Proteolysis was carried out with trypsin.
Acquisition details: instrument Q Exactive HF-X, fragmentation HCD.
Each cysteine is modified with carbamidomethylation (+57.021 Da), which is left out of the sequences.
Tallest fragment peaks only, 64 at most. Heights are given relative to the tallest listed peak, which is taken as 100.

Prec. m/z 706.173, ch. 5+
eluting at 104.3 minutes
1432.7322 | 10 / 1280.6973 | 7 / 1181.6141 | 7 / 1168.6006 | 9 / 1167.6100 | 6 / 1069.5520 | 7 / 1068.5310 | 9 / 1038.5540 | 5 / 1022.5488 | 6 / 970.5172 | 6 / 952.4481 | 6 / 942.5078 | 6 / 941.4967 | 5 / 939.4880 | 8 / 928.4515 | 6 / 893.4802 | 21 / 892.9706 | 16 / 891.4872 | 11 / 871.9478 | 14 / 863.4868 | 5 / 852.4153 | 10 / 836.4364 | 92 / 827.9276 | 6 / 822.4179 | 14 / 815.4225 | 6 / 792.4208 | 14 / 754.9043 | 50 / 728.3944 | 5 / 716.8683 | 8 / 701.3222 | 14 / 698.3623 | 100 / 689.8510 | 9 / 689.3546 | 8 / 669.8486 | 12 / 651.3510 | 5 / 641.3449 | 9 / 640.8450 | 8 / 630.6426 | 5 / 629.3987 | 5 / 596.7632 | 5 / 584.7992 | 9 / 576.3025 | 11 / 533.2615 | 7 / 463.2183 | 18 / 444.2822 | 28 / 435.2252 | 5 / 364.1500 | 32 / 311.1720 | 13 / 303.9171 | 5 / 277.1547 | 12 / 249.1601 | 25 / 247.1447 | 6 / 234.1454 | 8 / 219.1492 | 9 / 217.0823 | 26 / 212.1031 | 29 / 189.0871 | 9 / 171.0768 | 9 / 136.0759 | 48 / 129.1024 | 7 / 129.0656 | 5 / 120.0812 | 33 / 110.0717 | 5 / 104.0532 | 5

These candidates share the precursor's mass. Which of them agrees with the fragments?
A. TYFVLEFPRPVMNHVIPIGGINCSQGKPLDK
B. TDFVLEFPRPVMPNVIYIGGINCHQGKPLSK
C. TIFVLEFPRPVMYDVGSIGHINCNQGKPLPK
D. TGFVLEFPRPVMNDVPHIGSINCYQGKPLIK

Answer B: TDFVLEFPRPVMPNVIYIGGINCHQGKPLSK.

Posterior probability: 99%
Fragment annotation:
- 104.05: imm(M)
- 110.07: imm(H)
- 120.08: imm(F)
- 129.10: y1-H2O
- 136.08: imm(Y)
- 189.09: a2
- 212.10: int PN
- 217.08: b2
- 219.15: int FV-CO
- 234.15: y2
- 247.14: int FV
- 249.16: int IY-CO
- 277.15: int IY
- 311.17: int PNV
- 364.15: b3
- 435.23: a4
- 444.28: y4
- 463.22: b4
- 576.30: b5
- 584.80: y10^2+
- 629.40: y6
- 641.34: y11^2+
- 651.35: b11^2+
- 669.85: y12^2+
- 689.35: y13-H2O^2+
- 689.85: y13-NH3^2+
- 698.36: y13^2+
- 716.87: b12^2+
- 754.90: y14^2+
- 822.42: b14^2+
- 827.93: y15-NH3^2+
- 836.44: y15^2+
- 852.42: b7
- 871.95: b15^2+
- 892.97: y16^2+
- 893.48: y16^2+ 13C
- 941.50: y25^3+
- 942.51: y17^2+
- 1168.60: y10
- 1280.70: y23-H2O^2+
- 1432.73: b12